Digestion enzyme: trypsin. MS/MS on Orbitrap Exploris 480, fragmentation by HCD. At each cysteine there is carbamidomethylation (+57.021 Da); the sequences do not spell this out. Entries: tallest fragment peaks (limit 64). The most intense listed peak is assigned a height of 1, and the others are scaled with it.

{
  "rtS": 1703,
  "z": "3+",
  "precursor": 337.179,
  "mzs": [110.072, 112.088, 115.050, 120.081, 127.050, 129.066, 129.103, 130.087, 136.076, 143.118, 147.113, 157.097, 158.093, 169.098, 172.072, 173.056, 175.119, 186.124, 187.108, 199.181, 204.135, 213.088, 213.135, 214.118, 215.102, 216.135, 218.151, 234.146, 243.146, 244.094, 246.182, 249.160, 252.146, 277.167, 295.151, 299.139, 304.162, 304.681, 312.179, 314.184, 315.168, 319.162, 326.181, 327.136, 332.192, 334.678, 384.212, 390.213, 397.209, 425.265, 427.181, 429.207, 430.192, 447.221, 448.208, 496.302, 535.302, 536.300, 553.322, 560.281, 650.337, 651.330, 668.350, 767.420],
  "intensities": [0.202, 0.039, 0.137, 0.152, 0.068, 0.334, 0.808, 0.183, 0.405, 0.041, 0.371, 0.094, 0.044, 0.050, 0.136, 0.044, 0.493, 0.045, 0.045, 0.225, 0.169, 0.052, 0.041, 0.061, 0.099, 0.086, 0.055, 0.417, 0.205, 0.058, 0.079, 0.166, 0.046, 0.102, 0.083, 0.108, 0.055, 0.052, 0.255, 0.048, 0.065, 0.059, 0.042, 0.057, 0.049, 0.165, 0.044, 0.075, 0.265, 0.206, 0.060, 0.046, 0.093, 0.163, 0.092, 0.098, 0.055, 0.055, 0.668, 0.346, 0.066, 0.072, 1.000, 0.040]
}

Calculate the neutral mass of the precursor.
From (m/z − 1.00728) × 3 we get 1008.515 Da.

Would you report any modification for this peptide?
No, there is none to report.

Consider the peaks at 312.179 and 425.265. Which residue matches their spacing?
A gap of 113.086 fits leucine or isoleucine (L/I), residue mass 113.084.

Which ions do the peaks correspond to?
m/z 175.119: y1 +R
m/z 312.179: y2 +H
m/z 425.265: y3 +I
m/z 213.135: y3²⁺
m/z 496.302: y4 +A
m/z 553.322: y5 +G
m/z 277.167: y5²⁺
m/z 668.350: y6 +D
m/z 334.678: y6²⁺
m/z 767.420: y7 +V
m/z 384.212: y7²⁺
m/z 129.066: b2 +AG
m/z 295.151: y2-NH3
m/z 536.300: y5-NH3
m/z 650.337: y6-H2O
m/z 158.093: a3
m/z 172.072: int(GGG)
m/z 214.118: int(GGV)
m/z 244.094: int(DGA)
m/z 110.072: Imm-H
m/z 112.088: Imm-R-NH3

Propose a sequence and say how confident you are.
AGGGVDGAIHR
Reliability: firm
Other contenders: none